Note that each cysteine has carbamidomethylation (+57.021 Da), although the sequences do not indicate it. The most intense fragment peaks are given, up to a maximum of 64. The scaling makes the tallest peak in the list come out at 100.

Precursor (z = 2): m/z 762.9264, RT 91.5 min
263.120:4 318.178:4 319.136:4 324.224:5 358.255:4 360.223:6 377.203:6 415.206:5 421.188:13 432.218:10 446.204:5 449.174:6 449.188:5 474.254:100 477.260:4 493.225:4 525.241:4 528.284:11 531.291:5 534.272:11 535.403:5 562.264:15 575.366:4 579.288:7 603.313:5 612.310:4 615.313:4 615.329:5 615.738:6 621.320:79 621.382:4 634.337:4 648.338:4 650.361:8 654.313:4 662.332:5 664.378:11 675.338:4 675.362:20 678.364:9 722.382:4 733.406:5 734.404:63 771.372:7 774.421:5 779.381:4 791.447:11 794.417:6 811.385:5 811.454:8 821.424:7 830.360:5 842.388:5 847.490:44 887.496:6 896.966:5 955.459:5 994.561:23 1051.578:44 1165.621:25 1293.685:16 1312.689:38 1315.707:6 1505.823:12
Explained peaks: 377.203 [y3 +TEK], 474.254 [y4 +P], 621.320 [y5 +F], 734.404 [y6 +L], 847.490 [y7 +L], 994.561 [y8 +F], 1165.621 [y10 +NG], 1312.689 [y11 +F], 360.223 [b3 +IVF], 531.291 [b5 +NG], 678.364 [b6 +F], 791.447 [b7 +L], 1051.578 [b9 +LF], 603.313 [y5-H2O], 648.338 [y11-NH3^2+], 774.421 [b7-NH3], 887.496 [b8-NH3], 650.361 [a6], 318.178 [internal GFL], 319.136 [internal FNG]
Best hit: IVFNGFLLFPTEK, 99%
Formula: C76H113N15O18; Monoisotopic mass: 1523.8388 Da; Error: -0.4 ppm; Share of listed intensity explained: 63%; Cleavages seen: 8 of 12; Source protein: Complement C1q subcomponent subunit C (C1QC, B5X3K9); Residues: 235-247; Order not fixed by the main ion series: I1-V2, N4-G5, T11-K13

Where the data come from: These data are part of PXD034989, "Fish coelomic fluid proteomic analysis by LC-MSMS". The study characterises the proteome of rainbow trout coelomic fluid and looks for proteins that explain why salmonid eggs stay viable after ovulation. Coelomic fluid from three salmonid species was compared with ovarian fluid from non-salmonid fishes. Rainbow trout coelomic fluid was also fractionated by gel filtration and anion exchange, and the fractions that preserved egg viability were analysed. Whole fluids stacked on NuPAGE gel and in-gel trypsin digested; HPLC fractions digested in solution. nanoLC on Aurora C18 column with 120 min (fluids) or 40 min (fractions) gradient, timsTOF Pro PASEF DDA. Cleaved with trypsin. The peptides were measured on timsTOF Pro.